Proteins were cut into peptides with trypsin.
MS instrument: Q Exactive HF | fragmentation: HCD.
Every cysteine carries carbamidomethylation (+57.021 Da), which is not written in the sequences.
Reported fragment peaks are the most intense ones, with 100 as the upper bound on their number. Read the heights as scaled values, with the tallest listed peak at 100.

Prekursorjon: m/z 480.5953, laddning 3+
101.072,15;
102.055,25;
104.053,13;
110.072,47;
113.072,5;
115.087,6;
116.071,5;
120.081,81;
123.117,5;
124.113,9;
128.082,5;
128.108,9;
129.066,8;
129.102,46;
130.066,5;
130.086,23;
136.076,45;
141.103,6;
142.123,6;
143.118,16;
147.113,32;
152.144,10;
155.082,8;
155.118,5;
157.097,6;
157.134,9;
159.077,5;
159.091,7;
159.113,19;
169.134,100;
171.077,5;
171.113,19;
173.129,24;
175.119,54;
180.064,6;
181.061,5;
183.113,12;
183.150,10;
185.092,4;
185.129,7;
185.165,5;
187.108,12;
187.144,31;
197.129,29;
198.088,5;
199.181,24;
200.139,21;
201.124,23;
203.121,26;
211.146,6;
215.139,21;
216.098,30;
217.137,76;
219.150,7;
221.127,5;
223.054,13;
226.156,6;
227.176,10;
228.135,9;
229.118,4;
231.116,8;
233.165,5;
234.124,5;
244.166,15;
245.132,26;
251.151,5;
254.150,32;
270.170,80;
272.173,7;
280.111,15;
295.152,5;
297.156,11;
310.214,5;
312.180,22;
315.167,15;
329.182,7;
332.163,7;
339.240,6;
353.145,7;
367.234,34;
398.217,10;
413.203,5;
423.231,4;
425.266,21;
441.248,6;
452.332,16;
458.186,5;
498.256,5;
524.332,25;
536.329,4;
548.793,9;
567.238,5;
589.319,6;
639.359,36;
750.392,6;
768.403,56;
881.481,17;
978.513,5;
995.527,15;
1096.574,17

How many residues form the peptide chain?
The peptide is 12 residues long.

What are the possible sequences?
IMVTNIEDVIHR
Probability correct: 99%

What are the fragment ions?
175.119	y1 +R
312.180	y2 +H
425.266	y3 +I
524.332	y4 +V
639.359	y5 +D
768.403	y6 +E
881.481	y7 +I
441.248	y7^2
995.527	y8 +N
1096.574	y9 +T
548.793	y9^2
245.132	b2 +IM
295.152	y2-NH3
750.392	y6-H2O
978.513	y8-NH3
589.319	y10-H2O^2
217.137	a2
297.156	VTN-H2O internal
315.167	VTN internal
329.182	TNI internal
332.163	MVT internal
102.055	imm(E)
104.053	imm(M)
110.072	imm(H)

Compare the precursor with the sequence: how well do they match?
Expected m/z 480.5940; deviation +2.7 ppm.

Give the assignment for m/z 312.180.
m/z 312.180 is y2: the last 2 residues (HR), charge 1+.

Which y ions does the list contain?
y1, y2, y3, y4, y5, y6, y7, y8 and y9.

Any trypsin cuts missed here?
None were missed.